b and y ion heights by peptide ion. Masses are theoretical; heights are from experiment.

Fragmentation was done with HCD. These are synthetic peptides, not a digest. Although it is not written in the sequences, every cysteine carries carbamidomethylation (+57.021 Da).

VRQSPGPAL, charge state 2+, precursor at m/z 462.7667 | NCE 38
793.432; 70 = b8
625.342; 999 = b6
568.320; 10 = b5
471.267; 140 = b4
454.266; 30 = y5
384.235; 30 = b3
361.701; 20 = b7^2
357.213; 10 = y4
313.174; 40 = b6^2
300.192; 60 = y3
256.177; 40 = b2
203.139; 10 = y2
132.102; 70 = y1

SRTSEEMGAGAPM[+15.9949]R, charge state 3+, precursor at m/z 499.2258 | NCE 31
1077.463; 10 = b11
1006.426; 100 = b10
949.404; 40 = b9
878.367; 440 = b8
821.346; 190 = b7
806.365; 40 = y8
690.305; 999 = b6
675.324; 450 = y7
618.303; 160 = y6
561.263; 230 = b5
547.266; 789 = y5
503.717; 30 = b10^2
490.244; 120 = y4
475.206; 30 = b9^2
439.687; 70 = b8^2
432.220; 40 = b4
419.207; 559 = y3
411.177; 20 = b7^2
345.656; 20 = b6^2
309.655; 30 = y6^2
245.626; 30 = y4^2
244.140; 20 = b2
210.107; 160 = y3^2
175.119; 60 = y1

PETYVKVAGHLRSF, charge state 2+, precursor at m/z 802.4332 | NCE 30
1377.764; 120 = y12
1276.716; 120 = y11
1113.653; 400 = y10
1014.584; 919 = y9
888.483; 200 = b8
886.489; 879 = y8
817.445; 240 = b7
787.421; 999 = y7
753.907; 240 = y13^2
719.894; 80 = b13^2
718.377; 160 = b6
716.384; 480 = y6
689.385; 480 = y12^2
676.378; 120 = b12^2
659.362; 160 = y5
638.862; 80 = y11^2
590.282; 280 = b5
557.330; 40 = y10^2
522.303; 80 = y4
507.796; 80 = y9^2
491.214; 480 = b4
409.219; 160 = y3
328.150; 559 = b3
227.103; 400 = b2

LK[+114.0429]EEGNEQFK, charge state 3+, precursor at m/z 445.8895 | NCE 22
1042.480; 50 = b8
980.432; 70 = y8
914.421; 50 = b7
851.389; 50 = y7
785.379; 170 = b6
722.347; 500 = y6
671.336; 440 = b5
665.325; 450 = y5
614.314; 210 = b4
611.789; 420 = y9^2
551.282; 999 = y4
521.744; 70 = b8^2
490.720; 50 = y8^2
485.272; 240 = b3
457.714; 170 = b7^2
422.240; 410 = y3
393.193; 210 = b6^2
361.677; 140 = y6^2
356.229; 260 = b2
336.172; 70 = b5^2
333.166; 120 = y5^2
307.661; 190 = b4^2
294.181; 470 = y2
276.145; 80 = y4^2
243.140; 120 = b3^2
178.618; 80 = b2^2
147.113; 370 = y1

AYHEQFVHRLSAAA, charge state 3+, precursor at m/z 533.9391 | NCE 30
1228.643; 33 = y11
1099.601; 67 = y10
971.542; 50 = y9
875.405; 83 = b7
824.474; 100 = y8
776.336; 283 = b6
764.886; 117 = y13^2
755.881; 549 = b13^2
725.405; 616 = y7
720.363; 899 = b12^2
684.844; 716 = b11^2
683.355; 999 = y12^2
641.328; 200 = b10^2
629.268; 150 = b5
614.825; 266 = y11^2
588.346; 166 = y6
584.786; 216 = b9^2
550.304; 50 = y10^2
501.209; 117 = b4
486.275; 33 = y9^2
412.741; 50 = y8^2
388.672; 50 = b6^2
372.167; 316 = b3
363.206; 150 = y7^2
235.108; 133 = b2
232.129; 17 = y3
161.092; 366 = y2

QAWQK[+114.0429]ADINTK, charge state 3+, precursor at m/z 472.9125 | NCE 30
1031.548; 10 = y8
903.489; 120 = y7
661.352; 989 = y6
644.836; 20 = y10^2
609.317; 80 = y9^2
590.314; 999 = y5
516.278; 40 = y8^2
514.241; 110 = b4
475.287; 470 = y4
452.248; 310 = y7^2
386.182; 230 = b3
362.203; 350 = y3
331.179; 20 = y6^2
295.661; 10 = y5^2
248.160; 250 = y2
200.103; 100 = b2
147.113; 160 = y1

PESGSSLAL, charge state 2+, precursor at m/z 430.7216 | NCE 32
729.341; 30 = b8
658.304; 140 = b7
545.220; 310 = b6
458.188; 130 = b5
371.156; 70 = b4
314.135; 230 = b3
227.103; 360 = b2
203.139; 460 = y2
132.102; 999 = y1

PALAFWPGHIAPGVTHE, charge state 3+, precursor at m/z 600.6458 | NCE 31
1300.643; 30 = y12
1161.620; 20 = b11
1114.564; 380 = y11
1017.511; 70 = y10
977.499; 60 = b9
960.490; 50 = y9
851.939; 170 = y16^2
840.440; 70 = b8
823.431; 200 = y8
816.420; 230 = y15^2
759.878; 260 = y14^2
724.359; 180 = y13^2
710.347; 440 = y7
707.885; 20 = b14^2
686.366; 110 = b6
658.351; 90 = b13^2
650.825; 320 = y12^2
639.310; 759 = y6
581.314; 90 = b11^2
557.786; 749 = y11^2
545.795; 100 = b10^2
542.257; 60 = y5
509.259; 50 = y10^2
500.287; 140 = b5
489.253; 350 = b9^2
485.235; 20 = y4
480.749; 140 = y9^2
386.167; 270 = y3
353.218; 240 = b4
320.158; 40 = y6^2
285.119; 420 = y2
282.181; 490 = b3
169.097; 999 = b2
148.060; 160 = y1

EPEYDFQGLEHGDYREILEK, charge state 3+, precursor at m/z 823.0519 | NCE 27
1259.638; 31 = y10
1169.553; 42 = y19^2
1161.021; 42 = b19^2
1122.579; 83 = y9
1121.027; 239 = y18^2
1056.505; 395 = y17^2
983.416; 21 = b16^2
974.974; 999 = y16^2
950.531; 73 = y7
917.460; 635 = y15^2
843.926; 323 = y14^2
779.897; 895 = y13^2
751.386; 52 = y12^2
694.844; 208 = y11^2
630.323; 198 = y10^2
561.793; 83 = y9^2
475.769; 437 = y7^2
389.239; 42 = y3
276.155; 52 = y2
227.103; 52 = b2
147.113; 146 = y1

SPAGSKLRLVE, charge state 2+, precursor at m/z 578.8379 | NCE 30
972.584; 440 = y9
901.547; 639 = y8
844.525; 190 = y7
757.493; 150 = y6
641.362; 70 = b7
629.398; 210 = y5
535.322; 999 = y10^2
528.278; 90 = b6
516.314; 110 = y4
505.311; 799 = b10^2
486.795; 410 = y9^2
455.777; 220 = b9^2
451.277; 140 = y8^2
400.183; 70 = b5
399.235; 130 = b8^2
313.151; 170 = b4
256.129; 240 = b3
247.129; 40 = y2
185.092; 440 = b2
148.060; 100 = y1

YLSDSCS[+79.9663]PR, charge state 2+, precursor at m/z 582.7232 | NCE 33
1001.376; 120 = y8
888.292; 999 = y7
801.260; 180 = y6
686.233; 220 = y5
599.201; 40 = y4
439.170; 30 = y3
364.187; 40 = b3
277.155; 310 = b2
272.172; 699 = y2
175.119; 150 = y1

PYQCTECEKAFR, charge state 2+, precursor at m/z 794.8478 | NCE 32
1491.635; 170 = y11
1414.577; 30 = b11
1328.572; 519 = y10
1267.508; 30 = b10
1200.514; 999 = y9
1196.471; 30 = b9
1068.376; 20 = b8
1040.483; 539 = y8
939.435; 310 = y7
810.393; 360 = y6
779.303; 40 = b6
746.321; 470 = y11^2
664.790; 340 = y10^2
650.362; 130 = y5
650.260; 20 = b5
634.258; 10 = b10^2
600.760; 160 = y9^2
549.213; 90 = b4
521.319; 240 = y4
520.745; 40 = y8^2
470.221; 10 = y7^2
405.700; 10 = y6^2
393.224; 300 = y3
389.182; 460 = b3
322.187; 160 = y2
261.123; 569 = b2
175.119; 200 = y1